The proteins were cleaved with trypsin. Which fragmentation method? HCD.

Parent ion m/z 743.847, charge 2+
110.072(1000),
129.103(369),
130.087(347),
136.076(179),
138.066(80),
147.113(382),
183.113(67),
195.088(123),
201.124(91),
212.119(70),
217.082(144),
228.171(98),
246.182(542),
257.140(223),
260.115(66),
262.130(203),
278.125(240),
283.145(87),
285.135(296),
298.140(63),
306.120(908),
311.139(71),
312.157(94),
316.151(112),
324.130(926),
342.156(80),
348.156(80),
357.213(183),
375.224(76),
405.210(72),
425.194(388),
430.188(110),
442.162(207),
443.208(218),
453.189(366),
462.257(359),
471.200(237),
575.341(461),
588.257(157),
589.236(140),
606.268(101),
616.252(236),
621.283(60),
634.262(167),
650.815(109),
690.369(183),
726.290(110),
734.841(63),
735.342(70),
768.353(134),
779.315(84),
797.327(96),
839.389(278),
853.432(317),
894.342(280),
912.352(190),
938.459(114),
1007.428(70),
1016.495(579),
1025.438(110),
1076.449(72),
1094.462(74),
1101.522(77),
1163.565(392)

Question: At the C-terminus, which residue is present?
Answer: K = lysine.

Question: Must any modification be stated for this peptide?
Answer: Yes, it bears deamidation on N7.

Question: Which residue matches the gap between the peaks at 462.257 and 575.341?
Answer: The separation is 113.084, consistent with leucine or isoleucine (L/I) at residue mass 113.084.

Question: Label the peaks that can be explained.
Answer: y1 (147.113), y2 (246.182), y3 (375.224), y4 (462.257), y5 (575.341), y6 (690.369), y7 (853.432), y8 (1016.495), y9 (1163.565), y10++ (650.815), b3 (324.130), b4 (471.200), b5 (634.262), b6 (797.327), b7 (912.352), b8 (1025.438), y1-H2O (129.103), y1-NH3 (130.087), y2-H2O (228.171), y3-H2O (357.213), b3-H2O (306.120), b4-H2O (453.189), b5-H2O (616.252), b6-H2O (779.315), b7-H2O (894.342), b8-H2O (1007.428), b9-H2O (1094.462), a4 (443.208), a5 (606.268), p-H2O++ (734.841), internal-IS-H2O (183.113), internal-GH (195.088), internal-IS (201.124), internal-SE (217.082), internal-HF-CO (257.140), internal-FY-CO (283.145), internal-HF (285.135), internal-N[+0.9840]IS-H2O (298.140), internal-FY (311.139), internal-N[+0.9840]IS (316.151), internal-GHF (342.156), internal-YYN[+0.9840] (442.162), Imm-H (110.072), Imm-Y (136.076), p-H2O++ 13C (735.342)

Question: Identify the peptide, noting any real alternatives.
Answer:
1. EGHFYYN[+0.9840]ISEVK | high